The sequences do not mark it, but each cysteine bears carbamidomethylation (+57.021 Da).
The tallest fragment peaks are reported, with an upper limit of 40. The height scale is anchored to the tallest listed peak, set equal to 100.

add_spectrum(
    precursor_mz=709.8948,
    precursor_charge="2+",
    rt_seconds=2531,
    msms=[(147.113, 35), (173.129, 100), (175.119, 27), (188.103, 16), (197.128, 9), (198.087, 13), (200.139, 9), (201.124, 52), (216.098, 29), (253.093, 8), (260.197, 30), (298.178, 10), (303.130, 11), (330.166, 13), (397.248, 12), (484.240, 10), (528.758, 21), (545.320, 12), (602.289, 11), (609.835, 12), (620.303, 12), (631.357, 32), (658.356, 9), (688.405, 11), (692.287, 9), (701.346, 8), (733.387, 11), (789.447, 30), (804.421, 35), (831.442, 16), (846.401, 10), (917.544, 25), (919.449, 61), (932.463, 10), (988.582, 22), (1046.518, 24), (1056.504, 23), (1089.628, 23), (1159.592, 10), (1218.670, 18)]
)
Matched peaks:
y1 +K 147.113
y2 +I 260.197
y6 688.405
y7 +T 789.447
y8 +K 917.544
y9 +A 988.582
y10 +T 1089.628
y10^2 545.320
y11 +E 1218.670
y11^2 609.835
b2 +SI 201.124
b3 +E 330.166
b9 932.463
b10 +N 1046.518
b11 +I 1159.592
b5-H2O 484.240
a2 173.129
int. AK 200.139
int. TSN 303.130
Proposed peptide: SIETAKTSNNIIK (near certain, 99%)
Mods: none | Molecular formula: C60H107N17O22 | Calculated monoisotopic mass: 1417.7777 Da | Bonds covered: 10 of 12 | Precursor neutral mass: 1417.775 Da
Apparently also in the isolation window: NTFHDAISETQR (2+), giving y1 175.119, b2 216.098, y5 620.303, y6 733.387, y7 804.421, y8 919.449, y9 1056.504

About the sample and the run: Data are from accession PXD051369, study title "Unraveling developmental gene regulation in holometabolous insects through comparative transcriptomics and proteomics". Sample organism: Bombyx mori. Recorded for this sample: material: whole animal; time: egg, freshly laid (white); stage: egg. The digesting enzyme was trypsin. MS2 spectra: HCD, acquired on Orbitrap Exploris 480.